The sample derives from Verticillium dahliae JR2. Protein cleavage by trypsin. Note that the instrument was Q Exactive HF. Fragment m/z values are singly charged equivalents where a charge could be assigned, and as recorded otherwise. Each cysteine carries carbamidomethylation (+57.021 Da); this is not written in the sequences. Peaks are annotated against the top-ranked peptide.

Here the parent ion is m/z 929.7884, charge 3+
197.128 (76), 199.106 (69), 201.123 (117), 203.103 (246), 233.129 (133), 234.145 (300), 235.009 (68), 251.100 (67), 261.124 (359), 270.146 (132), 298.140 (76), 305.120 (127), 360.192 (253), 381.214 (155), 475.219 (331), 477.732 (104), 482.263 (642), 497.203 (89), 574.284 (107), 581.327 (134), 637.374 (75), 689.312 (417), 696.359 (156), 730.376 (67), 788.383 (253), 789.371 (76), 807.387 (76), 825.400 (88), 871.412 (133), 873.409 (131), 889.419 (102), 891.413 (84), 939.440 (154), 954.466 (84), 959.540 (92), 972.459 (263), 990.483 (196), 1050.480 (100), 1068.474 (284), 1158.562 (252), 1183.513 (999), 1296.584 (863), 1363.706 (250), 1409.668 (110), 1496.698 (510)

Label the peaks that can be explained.
199.106 -> internal TP, 201.123 -> internal VT, 203.103 -> b_2, 233.129 -> internal PY-CO, 234.145 -> y_2, 261.124 -> internal PY, 360.192 -> internal PYV, 381.214 -> y_3, 475.219 -> internal PYVD, 482.263 -> y_4, 574.284 -> internal PYVDV, 581.327 -> y_5, 689.312 -> internal PYVDVD, 696.359 -> y_6, 807.387 -> y_7-H2O, 825.400 -> y_7, 873.409 -> b_8-H2O, 891.413 -> b_8, 939.440 -> y_8, 972.459 -> b_9-H2O, 990.483 -> b_9, 1050.480 -> y_9-H2O, 1068.474 -> y_9, 1183.513 -> y_10, 1296.584 -> y_11, 1409.668 -> y_12, 1496.698 -> y_13

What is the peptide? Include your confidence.
TTPYVDVDVTTVSLLDENEDVTFSK
Assignment confidence: 99%

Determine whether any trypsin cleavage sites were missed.
Missed sites: 0.

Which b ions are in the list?
b2, b8 and b9.

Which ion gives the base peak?
The identity of the m/z 1183.513 peak is y_10: the last 10 residues (DENEDVTFSK), charge 1+.

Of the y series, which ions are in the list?
y2, y3, y4, y5, y6, y7, y8, y9, y10, y11, y12 and y13.